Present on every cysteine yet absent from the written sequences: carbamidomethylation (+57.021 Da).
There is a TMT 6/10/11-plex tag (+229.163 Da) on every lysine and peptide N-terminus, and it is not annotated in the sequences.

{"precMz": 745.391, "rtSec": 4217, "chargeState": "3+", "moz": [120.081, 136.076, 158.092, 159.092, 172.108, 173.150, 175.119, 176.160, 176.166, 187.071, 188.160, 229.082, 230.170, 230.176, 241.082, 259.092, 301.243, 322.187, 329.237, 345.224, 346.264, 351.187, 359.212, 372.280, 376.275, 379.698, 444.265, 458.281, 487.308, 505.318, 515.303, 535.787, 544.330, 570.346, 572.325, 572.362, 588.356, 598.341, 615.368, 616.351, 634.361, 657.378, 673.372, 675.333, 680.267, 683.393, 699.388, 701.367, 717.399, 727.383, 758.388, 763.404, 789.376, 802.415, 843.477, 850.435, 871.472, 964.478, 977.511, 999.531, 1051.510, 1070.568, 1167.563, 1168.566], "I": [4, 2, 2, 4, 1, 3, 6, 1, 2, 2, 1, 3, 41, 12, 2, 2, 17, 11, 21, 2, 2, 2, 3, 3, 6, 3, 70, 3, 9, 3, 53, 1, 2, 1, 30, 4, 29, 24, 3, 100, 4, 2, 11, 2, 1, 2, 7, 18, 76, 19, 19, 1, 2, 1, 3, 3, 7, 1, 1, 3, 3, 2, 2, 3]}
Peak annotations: y1 = 376.275 | y2 = 505.318 | y3 = 634.361 | y4 = 763.404 | y5 = 850.435 | y6 = 964.478 | y7 = 1051.510 | b1 = 359.212 | b2 = 458.281 | b3 = 572.325 | b4 = 701.367 | b5 = 758.388 | b6 = 871.472 | b7 = 999.531 | b8 = 1070.568 | y2-H2O = 487.308 | y3-H2O = 616.351 | a3 = 544.330 | a4 = 673.372 | a6 = 843.477 | cleaved tag = 230.170
Possible identities:
1. EVNEGIQALSNSEEEK (confidence 0.99)
Mods: only the fixed ones
Molecular formula: C88[13C]8H158N22[15N]2O36
Theoretical neutral mass: 2233.1480 Da
Backbone bonds with an ion: 15 of 15
Measured neutral mass: 2233.151 Da

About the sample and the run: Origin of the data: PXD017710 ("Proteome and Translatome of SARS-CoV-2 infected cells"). Sample origin: Homo sapiens. Conditions of this sample: run type: fraction series; material: cells; fraction: 1. The digesting enzyme was trypsin. The fragmentation method was HCD, and the measurements were made on Q Exactive HF.